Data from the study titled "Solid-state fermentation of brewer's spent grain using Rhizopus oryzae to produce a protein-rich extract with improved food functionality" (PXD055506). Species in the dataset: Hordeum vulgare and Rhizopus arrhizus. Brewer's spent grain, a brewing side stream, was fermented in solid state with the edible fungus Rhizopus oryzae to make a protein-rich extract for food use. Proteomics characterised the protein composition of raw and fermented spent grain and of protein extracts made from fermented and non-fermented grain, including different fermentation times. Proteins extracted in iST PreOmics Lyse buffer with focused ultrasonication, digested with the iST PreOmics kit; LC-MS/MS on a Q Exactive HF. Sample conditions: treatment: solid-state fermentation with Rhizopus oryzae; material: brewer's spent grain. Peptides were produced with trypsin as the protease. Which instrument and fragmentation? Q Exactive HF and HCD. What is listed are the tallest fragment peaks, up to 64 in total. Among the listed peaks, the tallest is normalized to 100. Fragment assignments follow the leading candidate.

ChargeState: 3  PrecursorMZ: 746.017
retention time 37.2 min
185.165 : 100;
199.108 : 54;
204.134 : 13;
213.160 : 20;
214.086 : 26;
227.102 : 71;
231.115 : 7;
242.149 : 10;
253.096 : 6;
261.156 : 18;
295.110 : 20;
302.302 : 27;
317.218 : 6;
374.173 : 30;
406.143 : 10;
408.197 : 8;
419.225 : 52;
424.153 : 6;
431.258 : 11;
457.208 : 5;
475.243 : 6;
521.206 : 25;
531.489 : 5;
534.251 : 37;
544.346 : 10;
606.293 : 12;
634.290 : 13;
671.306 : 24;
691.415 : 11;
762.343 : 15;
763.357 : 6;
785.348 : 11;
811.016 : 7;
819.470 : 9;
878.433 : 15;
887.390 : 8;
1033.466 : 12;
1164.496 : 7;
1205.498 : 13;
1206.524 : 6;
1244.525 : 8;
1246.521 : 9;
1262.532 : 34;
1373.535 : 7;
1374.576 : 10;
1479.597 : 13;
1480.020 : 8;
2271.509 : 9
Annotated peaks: 185.165: a2, 227.102: int PE, 199.108: int PE-CO, 419.225: y5, 534.251: y6, 1262.532: y13, 374.173: int PEF, 521.206: int PEFM[Oxidation], 671.306: y7, 295.110: int FM[Oxidation], 213.160: b2, 261.156: y3, 762.343: int PEFM[Oxidation]LQ, 634.290: int PEFM[Oxidation]L, 1205.498: y12, 204.134: y2, 1033.466: y10, 785.348: y8, 406.143: int EFM[Oxidation]-H2O, 242.149: int LQ, 408.197: int FM[Oxidation]L, 1244.525: y13-H2O, 424.153: int EFM[Oxidation]
Peptide call: VIPEFM[Oxidation]LQGGDFTNHN[Deamidated]GTGGK, 0.98
Chemical formula: C97H146N26O33S | Monoisotopic mass: 2235.0266 Da | Share of listed intensity explained: 71% | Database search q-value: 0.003 | Neutral mass: 2235.029 Da